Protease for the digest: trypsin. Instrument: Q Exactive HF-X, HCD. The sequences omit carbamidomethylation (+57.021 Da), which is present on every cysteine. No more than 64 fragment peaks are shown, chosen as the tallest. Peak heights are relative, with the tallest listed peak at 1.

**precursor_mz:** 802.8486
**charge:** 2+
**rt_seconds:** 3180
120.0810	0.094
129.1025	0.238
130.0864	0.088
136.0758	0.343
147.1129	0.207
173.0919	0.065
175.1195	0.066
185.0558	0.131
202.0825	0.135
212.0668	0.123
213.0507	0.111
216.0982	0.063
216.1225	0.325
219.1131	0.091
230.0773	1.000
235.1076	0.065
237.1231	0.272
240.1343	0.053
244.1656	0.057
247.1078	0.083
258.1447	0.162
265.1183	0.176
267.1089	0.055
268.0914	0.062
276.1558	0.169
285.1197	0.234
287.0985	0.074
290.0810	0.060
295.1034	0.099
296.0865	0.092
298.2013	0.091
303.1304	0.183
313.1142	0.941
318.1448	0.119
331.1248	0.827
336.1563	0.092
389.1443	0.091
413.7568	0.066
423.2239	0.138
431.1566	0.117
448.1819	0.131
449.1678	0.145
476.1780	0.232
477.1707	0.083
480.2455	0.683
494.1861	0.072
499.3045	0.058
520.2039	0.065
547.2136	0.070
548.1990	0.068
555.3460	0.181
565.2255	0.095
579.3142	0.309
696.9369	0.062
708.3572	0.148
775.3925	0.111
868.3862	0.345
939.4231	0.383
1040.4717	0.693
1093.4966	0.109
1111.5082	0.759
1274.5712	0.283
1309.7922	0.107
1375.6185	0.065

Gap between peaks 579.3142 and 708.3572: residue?
Gap of 129.0430 observed, consistent with residue mass 129.0426 for glutamate (E).

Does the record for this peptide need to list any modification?
No modification to report.

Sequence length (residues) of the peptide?
The peptide has 14 residues.

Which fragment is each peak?
147.11 y1
276.16 y2
423.22 y3
480.25 y4
579.31 y5
708.36 y6
868.39 y7
939.42 y8
1040.47 y9
1111.51 y10
1274.57 y11
1375.62 y12
230.08 b2
331.12 b3
494.19 b4
565.23 b5
129.10 y1-H2O
130.09 y1-NH3
258.14 y2-H2O
1093.50 y10-H2O
212.07 b2-H2O
213.05 b2-NH3
313.11 b3-H2O
476.18 b4-H2O
547.21 b5-H2O
548.20 b5-NH3
202.08 a2
303.13 a3
173.09 internal AT
216.10 internal NT
235.11 internal YA
237.12 internal TY-CO
247.11 internal TY-H2O
265.12 internal TY
290.08 internal CE
318.14 internal TYA-H2O
336.16 internal TYA
120.08 immonium F
136.08 immonium Y

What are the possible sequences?
DNTYATACEVGFEK
Match probability: 99%
Runners-up: -

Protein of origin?
Alkaline phosphatase (Esi_0016_0048, D7FLI4), residues 160 to 173.

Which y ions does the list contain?
y1, y2, y3, y4, y5, y6, y7, y8, y9, y10, y11 and y12.

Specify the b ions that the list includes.
b2, b3, b4 and b5.

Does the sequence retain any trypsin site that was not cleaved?
Zero missed sites.